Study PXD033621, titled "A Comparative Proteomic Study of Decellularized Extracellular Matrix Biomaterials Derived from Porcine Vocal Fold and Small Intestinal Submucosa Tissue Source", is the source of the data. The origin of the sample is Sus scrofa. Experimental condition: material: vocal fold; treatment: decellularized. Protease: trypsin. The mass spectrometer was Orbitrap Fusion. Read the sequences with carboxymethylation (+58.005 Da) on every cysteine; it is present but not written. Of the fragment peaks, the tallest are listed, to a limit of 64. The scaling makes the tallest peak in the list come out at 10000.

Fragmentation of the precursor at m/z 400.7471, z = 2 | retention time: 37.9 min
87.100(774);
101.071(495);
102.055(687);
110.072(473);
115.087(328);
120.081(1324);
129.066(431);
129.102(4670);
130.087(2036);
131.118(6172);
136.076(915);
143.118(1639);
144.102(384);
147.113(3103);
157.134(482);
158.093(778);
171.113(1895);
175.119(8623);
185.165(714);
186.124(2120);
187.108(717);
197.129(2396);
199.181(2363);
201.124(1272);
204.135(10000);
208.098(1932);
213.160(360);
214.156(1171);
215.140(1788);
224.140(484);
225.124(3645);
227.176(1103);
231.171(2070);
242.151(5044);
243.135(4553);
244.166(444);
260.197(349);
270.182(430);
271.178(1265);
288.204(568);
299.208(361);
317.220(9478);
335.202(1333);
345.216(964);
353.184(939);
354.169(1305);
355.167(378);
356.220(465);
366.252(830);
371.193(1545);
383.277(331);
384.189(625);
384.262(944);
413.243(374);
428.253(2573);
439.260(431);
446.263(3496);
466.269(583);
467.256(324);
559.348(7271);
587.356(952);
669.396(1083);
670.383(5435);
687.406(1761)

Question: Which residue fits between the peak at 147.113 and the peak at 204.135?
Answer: Subtraction gives 57.022, which matches the residue mass of glycine (G) (57.021).

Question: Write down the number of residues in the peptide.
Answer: It has 7 residues.

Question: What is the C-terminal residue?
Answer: That is lysine (K).

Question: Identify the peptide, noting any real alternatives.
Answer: LQIEIGK [0.90]

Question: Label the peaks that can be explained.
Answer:
101.071 → imm(Q)
102.055 → imm(E)
129.102 → y1-H2O
130.087 → y1-NH3
143.118 → IG-CO internal
147.113 → y1
171.113 → IG internal
186.124 → y2-H2O
187.108 → y2-NH3
204.135 → y2
214.156 → a2
215.140 → IE-CO internal
224.140 → b2-H2O
225.124 → b2-NH3
242.151 → b2
243.135 → IE internal
299.208 → y3-H2O
317.220 → y3
335.202 → y6-H2O^2
353.184 → QIE-H2O internal
356.220 → IEI internal
371.193 → QIE internal
413.243 → IEIG internal
428.253 → y4-H2O
446.263 → y4
466.269 → b4-H2O
467.256 → b4-NH3
559.348 → y5
669.396 → y6-H2O
670.383 → y6-NH3
687.406 → y6

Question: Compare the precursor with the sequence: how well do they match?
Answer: Error -0.9 ppm vs. calculated m/z 400.7475.

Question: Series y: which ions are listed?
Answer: y1, y2, y3, y4, y5 and y6.

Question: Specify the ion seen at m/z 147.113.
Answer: The peak at m/z 147.113 is the ion y1, which here means the last residue (K), charge 1+.

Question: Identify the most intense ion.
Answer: The peak at m/z 204.135 comes from y2, that is, the last 2 residues (GK), charge 1+.